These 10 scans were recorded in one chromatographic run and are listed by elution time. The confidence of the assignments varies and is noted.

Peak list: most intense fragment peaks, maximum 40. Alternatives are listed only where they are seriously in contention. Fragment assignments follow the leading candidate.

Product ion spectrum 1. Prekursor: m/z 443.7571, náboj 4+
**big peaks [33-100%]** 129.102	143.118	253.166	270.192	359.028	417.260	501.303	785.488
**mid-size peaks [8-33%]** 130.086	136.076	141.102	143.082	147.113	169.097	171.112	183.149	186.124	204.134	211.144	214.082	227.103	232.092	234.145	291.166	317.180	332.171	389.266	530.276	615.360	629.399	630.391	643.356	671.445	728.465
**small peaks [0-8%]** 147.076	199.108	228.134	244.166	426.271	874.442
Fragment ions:
147.113	y1
234.145	y2
629.399	y5
728.465	y6
785.488	y7
270.192	b2
417.260	b3
643.356	b5
874.442	b8
129.102	y1-18
130.086	y1-17
426.271	y4-18
253.166	b2-17
389.266	a3
615.360	a5
143.118	internal-GI-28
171.112	internal-GI
183.149	internal-PI-28
199.108	internal-PE-28
211.144	internal-PI
214.082	internal-SSG-18
227.103	internal-PE
228.134	internal-GIG
232.092	internal-SSG
530.276	internal-RFPE
Candidates:
  IRFPESSGIGVK(+57.02)PISK (very low)
  IRFPESSGIGVKPISK(+57.02) (very low)
Positional isomers that this scan does not fully resolve.

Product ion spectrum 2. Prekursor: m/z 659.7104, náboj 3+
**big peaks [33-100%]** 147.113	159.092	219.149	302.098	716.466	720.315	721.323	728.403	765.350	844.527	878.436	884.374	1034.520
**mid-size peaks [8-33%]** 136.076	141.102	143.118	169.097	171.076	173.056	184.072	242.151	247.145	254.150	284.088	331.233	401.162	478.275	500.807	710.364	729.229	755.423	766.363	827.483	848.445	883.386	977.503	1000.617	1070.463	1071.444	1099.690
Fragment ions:
147.113	y1
331.233	y3
716.466	y6
844.527	y7
1000.617	y9
500.807	y9(2+)
1099.690	y10
173.056	b2
302.098	b3
401.162	b4
765.350	b7
878.436	b8
977.503	b9
1034.520	b10
827.483	y7-17
284.088	b3-18
242.151	internal-QL
478.275	internal-VHQL
Candidates:
  DGEVVHQLVGVQTK(+57.02)VALK (moderate)

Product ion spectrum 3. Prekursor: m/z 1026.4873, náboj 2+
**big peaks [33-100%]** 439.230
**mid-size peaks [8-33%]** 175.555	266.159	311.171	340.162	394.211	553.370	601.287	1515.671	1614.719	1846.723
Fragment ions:
601.287	y5
340.162	b3
439.230	b4
1614.719	b15
311.171	internal-PNV
Candidates:
  (+57.02)-APNVVGSNESPENVYGFSK (low)

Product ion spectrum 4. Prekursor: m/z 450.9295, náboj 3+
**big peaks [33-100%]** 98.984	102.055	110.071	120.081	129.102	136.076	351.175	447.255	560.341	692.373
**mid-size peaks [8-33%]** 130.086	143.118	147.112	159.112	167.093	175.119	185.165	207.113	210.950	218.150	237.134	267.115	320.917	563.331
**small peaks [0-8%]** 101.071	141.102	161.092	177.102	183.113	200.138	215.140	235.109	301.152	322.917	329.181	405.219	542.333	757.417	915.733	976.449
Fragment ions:
147.112	y1
218.150	y2
447.255	y4
560.341	y5
351.175	b3
563.331	b5
692.373	b6
129.102	y1-18
130.086	y1-17
200.138	y2-18
329.181	y3-17
542.333	y5-18
301.152	internal-TQA
101.071	imm(Q)
102.055	imm(E)
110.071	imm(H)
Candidates:
  (+57.02)-GVHVLEVLTQAK (low)
  GVH(+57.02)VLEVLTQAK (very low)
Positional isomers that this scan does not fully resolve.

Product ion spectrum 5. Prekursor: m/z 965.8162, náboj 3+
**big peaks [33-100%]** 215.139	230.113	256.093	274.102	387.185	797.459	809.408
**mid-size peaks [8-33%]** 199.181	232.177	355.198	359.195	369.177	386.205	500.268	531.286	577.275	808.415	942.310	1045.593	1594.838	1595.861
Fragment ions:
808.415	y7
274.102	b3
387.185	b4
500.268	b5
256.093	b3-18
369.177	b4-18
359.195	a4
Candidates:
  GSEILIDDNSEVSANSVISRPTTNTFK with an M+1 precursor (low)
  GSEILIDDN(+0.98)SEVSANSVISRPTTNTFK (very low)
  GSEILIDDNSEVSAN(+0.98)SVISRPTTNTFK (very low)
Either deamidation, or the instrument picked a heavier isotope.

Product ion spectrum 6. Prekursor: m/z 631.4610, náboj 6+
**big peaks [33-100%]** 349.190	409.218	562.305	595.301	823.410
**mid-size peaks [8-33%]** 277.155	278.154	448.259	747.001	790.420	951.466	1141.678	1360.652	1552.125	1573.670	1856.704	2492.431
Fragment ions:
278.154	y2
349.190	y3
448.259	y4
562.305	y5
790.420	y7
277.155	b2
Candidates:
  YLENFSEEREHESVTYRHEEALDEDLNVAMK with an M+1 precursor (very low)
  YLDNFSEEREHESITYRHEEALDEDLNVAMK with an M+1 precursor (very low)
More than one sequence is compatible with the scan.

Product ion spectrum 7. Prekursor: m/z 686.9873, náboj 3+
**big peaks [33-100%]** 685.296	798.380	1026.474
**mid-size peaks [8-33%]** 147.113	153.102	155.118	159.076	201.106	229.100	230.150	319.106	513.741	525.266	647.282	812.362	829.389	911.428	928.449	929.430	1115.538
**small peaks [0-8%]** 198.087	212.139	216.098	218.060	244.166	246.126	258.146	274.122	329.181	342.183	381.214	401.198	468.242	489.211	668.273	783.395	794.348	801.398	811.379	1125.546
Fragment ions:
147.113	y1
381.214	y3
468.242	y4
525.266	y5
685.296	y6
798.380	y7
929.430	y8
1026.474	y9
513.741	y9(2+)
1125.546	y10
159.076	b1
216.098	b2
489.211	b4
668.273	y6-17
198.087	b2-18
201.106	internal-PM-28
218.060	internal-GC(+57.02)
229.100	internal-PM
246.126	internal-C(+57.02)L-28
274.122	internal-C(+57.02)L
342.183	internal-PML
Candidates:
  (+57.02)-TGC(+57.02)LNMSLVPMLC(+57.02)GSSFK (moderate)

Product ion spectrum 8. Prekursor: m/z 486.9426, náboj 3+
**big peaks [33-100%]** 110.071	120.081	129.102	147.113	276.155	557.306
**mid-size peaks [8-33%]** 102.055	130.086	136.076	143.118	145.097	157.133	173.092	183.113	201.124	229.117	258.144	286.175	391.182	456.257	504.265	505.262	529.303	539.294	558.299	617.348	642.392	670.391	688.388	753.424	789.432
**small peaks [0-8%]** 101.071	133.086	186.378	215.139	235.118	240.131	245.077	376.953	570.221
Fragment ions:
147.113	y1
276.155	y2
391.182	y3
504.265	y4
617.348	y5
688.388	y6
789.432	y7
456.257	b3
557.306	b4
670.391	b5
129.102	y1-18
130.086	y1-17
258.144	y2-18
558.299	y10-17(2+)
539.294	b4-18
753.424	b6-18
642.392	a5
145.097	internal-TA-28
173.092	internal-TA
201.124	internal-LD-28
215.139	internal-TI
229.117	internal-LD
245.077	internal-DE
286.175	internal-ITA
102.055	imm(E)
Candidates:
  (+57.02)-RIETITALLDEK (moderate)
  RIE(+57.02)TITALLDEK (very low)
Positional isomers that this scan does not fully resolve.

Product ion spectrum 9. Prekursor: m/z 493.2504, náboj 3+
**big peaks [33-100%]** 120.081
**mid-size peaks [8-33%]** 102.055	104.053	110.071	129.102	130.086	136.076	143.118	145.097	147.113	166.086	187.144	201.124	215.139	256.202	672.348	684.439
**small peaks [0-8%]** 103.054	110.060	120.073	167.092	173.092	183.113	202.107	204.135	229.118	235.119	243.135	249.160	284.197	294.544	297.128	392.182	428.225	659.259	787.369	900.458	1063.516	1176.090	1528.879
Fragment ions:
147.113	y1
428.225	y3
672.348	y5
787.369	y6
900.458	y7
1063.516	y8
173.092	b2
129.102	y1-18
130.086	y1-17
145.097	a2
187.144	internal-TL-28
201.124	internal-LD-28
215.139	internal-TL
229.118	internal-LD
243.135	internal-LE
392.182	internal-YLD
102.055	imm(E)
110.071	imm(H)
120.081	imm(F)
136.076	imm(Y)
Candidates:
  ATLEYLDPFSH(+57.02)K (moderate)

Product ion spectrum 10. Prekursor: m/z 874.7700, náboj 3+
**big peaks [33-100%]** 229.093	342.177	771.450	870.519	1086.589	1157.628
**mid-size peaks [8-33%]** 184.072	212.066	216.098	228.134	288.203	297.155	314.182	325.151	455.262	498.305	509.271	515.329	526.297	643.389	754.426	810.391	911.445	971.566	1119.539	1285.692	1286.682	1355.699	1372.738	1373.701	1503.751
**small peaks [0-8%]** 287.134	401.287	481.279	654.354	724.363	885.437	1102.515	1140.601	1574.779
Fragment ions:
288.203	y2
401.287	y3
515.329	y4
643.389	y5
771.450	y6
870.519	y7
971.566	y8
1086.589	y9
1157.628	y10
1285.692	y11
1372.738	y12
1503.751	y13
1574.779	y14
229.093	b2
342.177	b3
455.262	b4
526.297	b5
654.354	b6
885.437	b9
1119.539	b11
498.305	y4-17
754.426	y6-17
1140.601	y10-17
1355.699	y12-17
212.066	b2-17
325.151	b3-17
509.271	b5-17
724.363	b7-17
1102.515	b11-17
314.182	a3
216.098	internal-QS
228.134	internal-NI
287.134	internal-AQS
Candidates:
  NNILAQSGSYAMSQAN(+0.98)TVQQNILR (very high)
Theoretical neutral mass: 2621.2868 Da; Mass error: +0.5 ppm; Protein's organism: Helicobacter pylori

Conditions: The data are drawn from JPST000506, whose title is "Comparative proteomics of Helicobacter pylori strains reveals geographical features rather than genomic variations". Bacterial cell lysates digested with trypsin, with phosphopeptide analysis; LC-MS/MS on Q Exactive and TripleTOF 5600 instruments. Sample conditions: organism: Helicobacter pylori. Protease used: trypsin.